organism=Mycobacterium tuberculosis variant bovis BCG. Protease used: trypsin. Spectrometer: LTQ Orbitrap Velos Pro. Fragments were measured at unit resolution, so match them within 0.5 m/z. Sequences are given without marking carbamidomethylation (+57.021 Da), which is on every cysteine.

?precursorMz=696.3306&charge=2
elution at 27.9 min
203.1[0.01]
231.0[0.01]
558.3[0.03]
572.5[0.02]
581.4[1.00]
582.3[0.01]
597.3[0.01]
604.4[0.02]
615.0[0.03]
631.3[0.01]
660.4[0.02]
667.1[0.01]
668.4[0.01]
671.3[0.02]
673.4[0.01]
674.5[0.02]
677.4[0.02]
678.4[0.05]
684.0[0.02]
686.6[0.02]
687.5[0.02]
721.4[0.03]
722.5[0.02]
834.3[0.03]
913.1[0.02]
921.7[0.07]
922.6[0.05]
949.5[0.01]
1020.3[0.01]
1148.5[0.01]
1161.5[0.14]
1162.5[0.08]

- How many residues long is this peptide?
  A total of 12 residues.

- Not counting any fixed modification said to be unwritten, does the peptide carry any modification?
  No, none to report.

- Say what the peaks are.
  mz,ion
721.4,y6+
1161.5,y10+
581.4,y10++
671.3,b6+
1148.5,b10+
687.5,p-H2O++
1162.5,y10+ 13C

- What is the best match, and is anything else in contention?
  MVPDDLYGEQPK [firm]